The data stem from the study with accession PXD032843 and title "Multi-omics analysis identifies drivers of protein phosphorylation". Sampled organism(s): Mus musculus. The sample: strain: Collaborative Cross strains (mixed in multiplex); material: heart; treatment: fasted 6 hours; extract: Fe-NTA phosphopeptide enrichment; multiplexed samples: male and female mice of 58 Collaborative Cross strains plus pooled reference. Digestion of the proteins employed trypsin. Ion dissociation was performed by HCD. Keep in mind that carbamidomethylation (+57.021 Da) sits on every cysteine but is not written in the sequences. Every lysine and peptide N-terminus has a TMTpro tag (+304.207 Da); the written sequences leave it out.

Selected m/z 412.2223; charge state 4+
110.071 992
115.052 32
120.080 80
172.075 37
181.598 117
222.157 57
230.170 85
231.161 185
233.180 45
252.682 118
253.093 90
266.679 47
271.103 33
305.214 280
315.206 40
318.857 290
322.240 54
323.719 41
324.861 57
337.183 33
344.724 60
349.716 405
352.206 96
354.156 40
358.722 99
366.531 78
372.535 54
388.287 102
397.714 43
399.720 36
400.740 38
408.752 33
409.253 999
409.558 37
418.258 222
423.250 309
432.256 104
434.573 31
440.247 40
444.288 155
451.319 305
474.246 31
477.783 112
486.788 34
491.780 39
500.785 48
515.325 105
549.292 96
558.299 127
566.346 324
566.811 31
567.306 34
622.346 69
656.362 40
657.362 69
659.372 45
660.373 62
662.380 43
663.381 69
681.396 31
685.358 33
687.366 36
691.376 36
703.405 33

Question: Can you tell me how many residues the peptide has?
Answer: Residues: 8.

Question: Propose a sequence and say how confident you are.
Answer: RAPS(ph)FHDK
Chance of being right: 0.99
Also possible: none

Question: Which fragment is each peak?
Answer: imm H = 110.071; imm F = 120.080; b_1++ = 231.161; internal HD = 253.093; b_2++ = 266.679; intact tag = 305.214; b_3++ = 315.206; b_4-H3PO4++ = 349.716; y_3++ = 352.206; b_5-H3PO4++ = 423.250; y_1 = 451.319; b_6-H3PO4++ = 491.780; b_2-NH3 = 515.325; b_7-H3PO4++ = 549.292; y_2 = 566.346; y_3 = 703.405

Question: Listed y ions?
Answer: y1, y2 and y3.

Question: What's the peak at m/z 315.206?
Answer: That's b_3++ at m/z 315.206, in other words the first 3 residues (RAP), charge 2+.

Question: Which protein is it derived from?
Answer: Cytochrome c oxidase subunit 7B, mitochondrial (Cox7b, P56393), residues 29 to 36.